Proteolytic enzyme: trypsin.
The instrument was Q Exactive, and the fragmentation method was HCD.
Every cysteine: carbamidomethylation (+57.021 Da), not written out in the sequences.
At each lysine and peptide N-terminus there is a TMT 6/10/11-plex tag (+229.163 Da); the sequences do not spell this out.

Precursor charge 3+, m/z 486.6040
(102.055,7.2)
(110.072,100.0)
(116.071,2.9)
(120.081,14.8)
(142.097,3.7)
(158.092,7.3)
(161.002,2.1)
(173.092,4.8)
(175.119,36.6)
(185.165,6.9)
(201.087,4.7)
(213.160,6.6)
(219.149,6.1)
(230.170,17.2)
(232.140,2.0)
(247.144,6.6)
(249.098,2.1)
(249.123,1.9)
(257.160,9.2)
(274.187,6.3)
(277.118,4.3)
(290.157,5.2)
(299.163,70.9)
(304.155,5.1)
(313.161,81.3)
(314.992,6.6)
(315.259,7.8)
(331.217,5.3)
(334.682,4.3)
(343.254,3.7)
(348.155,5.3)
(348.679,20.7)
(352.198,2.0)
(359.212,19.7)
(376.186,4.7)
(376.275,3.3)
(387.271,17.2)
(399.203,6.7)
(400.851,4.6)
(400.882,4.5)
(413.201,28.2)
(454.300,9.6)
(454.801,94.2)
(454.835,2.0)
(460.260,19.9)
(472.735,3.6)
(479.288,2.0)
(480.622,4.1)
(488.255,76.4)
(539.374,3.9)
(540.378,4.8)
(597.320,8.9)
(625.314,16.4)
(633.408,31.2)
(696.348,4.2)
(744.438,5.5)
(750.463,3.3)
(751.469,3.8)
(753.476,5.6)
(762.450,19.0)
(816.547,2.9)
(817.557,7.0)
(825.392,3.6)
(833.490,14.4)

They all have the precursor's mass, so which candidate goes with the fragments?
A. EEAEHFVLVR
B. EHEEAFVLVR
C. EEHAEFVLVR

Result: C, EEHAEFVLVR. Matched fragment ions of the b and y series: 8 for A, 10 for B and 14 for C.

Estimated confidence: confident
Peak assignments:
H immonium 110.07
b3²⁺ 313.16
b2 488.26
y1 175.12
y5 633.41
b5²⁺ 413.20
b4²⁺ 348.68
a2 460.26
b1 359.21
y6 762.45
intact tag 230.17
y3 387.27
b3 625.31
F immonium 120.08
y7 833.49
y2-NH3 257.16
a3 597.32
y1-NH3 158.09
E immonium 102.06
internal VL-CO 185.17
internal VL 213.16
internal FV 247.14
y2 274.19
internal FV-CO 219.15
y6-H2O 744.44
internal AEF 348.16
a1 331.22
b3-H2O²⁺ 304.16
internal AE-CO 173.09
internal AE 201.09
internal EFV 376.19
internal EF 277.12
b4 696.35
b5 825.39
internal EF-CO 249.12